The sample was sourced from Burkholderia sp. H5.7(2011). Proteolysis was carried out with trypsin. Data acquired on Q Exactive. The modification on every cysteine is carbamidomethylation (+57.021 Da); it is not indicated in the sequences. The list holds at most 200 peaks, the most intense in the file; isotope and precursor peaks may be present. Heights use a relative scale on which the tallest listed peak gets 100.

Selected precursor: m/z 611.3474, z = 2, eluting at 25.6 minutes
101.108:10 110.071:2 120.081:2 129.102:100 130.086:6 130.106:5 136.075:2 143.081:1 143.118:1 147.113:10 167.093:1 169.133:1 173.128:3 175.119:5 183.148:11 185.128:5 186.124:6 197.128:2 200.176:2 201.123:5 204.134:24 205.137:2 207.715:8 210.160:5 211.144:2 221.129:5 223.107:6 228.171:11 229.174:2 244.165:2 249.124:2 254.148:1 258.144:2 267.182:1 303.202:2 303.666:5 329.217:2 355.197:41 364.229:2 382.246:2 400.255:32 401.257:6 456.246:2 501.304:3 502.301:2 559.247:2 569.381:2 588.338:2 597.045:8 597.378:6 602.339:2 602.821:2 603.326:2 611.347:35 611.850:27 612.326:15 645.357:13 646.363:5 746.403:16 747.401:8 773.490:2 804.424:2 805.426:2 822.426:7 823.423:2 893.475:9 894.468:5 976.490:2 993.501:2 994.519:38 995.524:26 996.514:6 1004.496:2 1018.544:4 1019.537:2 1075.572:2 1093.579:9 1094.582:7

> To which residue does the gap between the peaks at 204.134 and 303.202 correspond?
For a gap of 99.068, the match is valine (V), with residue mass 99.068.

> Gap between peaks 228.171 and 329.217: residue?
Observed difference: 101.046. Matching residue: threonine (T). Residue mass: 101.048.

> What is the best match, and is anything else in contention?
1. KVTFTGSTPVGK [99%]

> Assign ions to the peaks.
147.113 is y1, 204.134 is y2, 303.202 is y3, 400.255 is y4, 501.304 is y5, 588.338 is y6, 645.357 is y7, 746.403 is y8, 893.475 is y9, 994.519 is y10, 1093.579 is y11, 228.171 is b2, 329.217 is b3, 822.426 is b8, 1018.544 is b10, 1075.572 is b11, 129.102 is y1-H2O, 130.086 is y1-NH3, 186.124 is y2-H2O, 382.246 is y4-H2O, 976.490 is y10-H2O, 210.160 is b2-H2O, 211.144 is b2-NH3, 804.424 is b8-H2O, 101.108 is a1, 200.176 is a2, 602.339 is precursor-H2O++, 602.821 is precursor-NH3++, 611.347 is precursor++, 169.133 is internal-PV-CO, 173.128 is internal-VT-CO, 197.128 is internal-PV, 201.123 is internal-VT, 221.129 is internal-TF-CO, 249.124 is internal-TF, 254.148 is internal-PVG, 355.197 is internal-TPVG, 120.081 is Imm-F, 130.106 is y1-H2O isotope, 205.137 is y2 isotope, 229.174 is b2 isotope, 401.257 is y4 isotope, 603.326 is precursor-NH3++ isotope, 611.850 is precursor++ isotope, 646.363 is y7 isotope, 747.401 is y8 isotope, 805.426 is b8-H2O isotope, 823.423 is b8 isotope, 995.524 is y10 isotope, 1094.582 is y11 isotope

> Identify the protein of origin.
Aldehyde dehydrogenase family protein (DM43_853, A0AA89CA18, Burkholderia cepacia), residues 226 to 237; it is shared, with other genes numbering 18.

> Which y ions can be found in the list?
y1, y2, y3, y4, y5, y6, y7, y8, y9, y10 and y11.